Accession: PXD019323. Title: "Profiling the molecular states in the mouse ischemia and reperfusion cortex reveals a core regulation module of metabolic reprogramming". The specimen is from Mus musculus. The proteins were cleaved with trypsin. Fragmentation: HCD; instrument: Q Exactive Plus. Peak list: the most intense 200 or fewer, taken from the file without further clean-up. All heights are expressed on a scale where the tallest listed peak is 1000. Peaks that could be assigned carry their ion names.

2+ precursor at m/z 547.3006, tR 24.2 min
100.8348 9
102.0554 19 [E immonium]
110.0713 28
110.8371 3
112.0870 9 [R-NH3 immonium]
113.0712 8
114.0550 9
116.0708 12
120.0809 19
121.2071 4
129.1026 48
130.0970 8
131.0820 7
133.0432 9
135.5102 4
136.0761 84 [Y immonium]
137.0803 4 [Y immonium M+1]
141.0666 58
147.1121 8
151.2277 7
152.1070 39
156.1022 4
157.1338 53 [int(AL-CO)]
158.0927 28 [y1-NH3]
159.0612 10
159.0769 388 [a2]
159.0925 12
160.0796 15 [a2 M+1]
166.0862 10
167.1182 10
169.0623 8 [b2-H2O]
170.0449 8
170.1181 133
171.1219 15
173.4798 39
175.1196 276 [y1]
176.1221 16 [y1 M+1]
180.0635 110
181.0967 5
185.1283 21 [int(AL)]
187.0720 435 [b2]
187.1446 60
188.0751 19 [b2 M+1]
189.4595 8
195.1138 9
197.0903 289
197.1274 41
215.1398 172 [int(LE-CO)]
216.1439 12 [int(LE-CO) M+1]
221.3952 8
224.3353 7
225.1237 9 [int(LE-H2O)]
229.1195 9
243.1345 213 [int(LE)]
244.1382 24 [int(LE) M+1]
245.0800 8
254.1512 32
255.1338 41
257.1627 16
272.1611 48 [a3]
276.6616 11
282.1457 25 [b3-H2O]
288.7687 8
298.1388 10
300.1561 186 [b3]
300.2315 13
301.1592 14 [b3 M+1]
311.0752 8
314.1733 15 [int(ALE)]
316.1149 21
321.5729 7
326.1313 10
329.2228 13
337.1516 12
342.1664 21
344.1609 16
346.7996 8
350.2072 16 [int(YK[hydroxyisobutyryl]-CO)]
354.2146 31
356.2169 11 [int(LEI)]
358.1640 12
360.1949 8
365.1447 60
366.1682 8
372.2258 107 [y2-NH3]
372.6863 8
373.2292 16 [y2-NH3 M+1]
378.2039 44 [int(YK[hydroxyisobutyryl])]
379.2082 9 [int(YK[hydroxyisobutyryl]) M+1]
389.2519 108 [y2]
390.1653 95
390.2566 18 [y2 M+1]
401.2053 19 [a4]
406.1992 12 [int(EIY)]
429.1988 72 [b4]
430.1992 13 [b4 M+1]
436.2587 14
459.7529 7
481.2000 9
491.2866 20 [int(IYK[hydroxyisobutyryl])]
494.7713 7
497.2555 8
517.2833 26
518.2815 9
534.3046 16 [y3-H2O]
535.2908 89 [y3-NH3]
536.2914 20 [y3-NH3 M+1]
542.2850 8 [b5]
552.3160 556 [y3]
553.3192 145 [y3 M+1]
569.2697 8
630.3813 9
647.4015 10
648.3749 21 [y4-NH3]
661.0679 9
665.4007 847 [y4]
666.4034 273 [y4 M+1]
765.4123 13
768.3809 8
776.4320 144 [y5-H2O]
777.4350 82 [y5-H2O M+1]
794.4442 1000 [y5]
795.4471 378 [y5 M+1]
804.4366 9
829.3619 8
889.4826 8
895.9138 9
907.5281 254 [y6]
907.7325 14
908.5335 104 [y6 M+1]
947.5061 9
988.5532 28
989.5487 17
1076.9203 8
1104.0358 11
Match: DALEIYK[hydroxyisobutyryl]R (0.90)
Molecular formula: C49H80N12O16
Calculated monoisotopic mass: 1092.5815 Da
Bonds covered: 6 of 7
Residues whose order the peaks leave open: D1-A2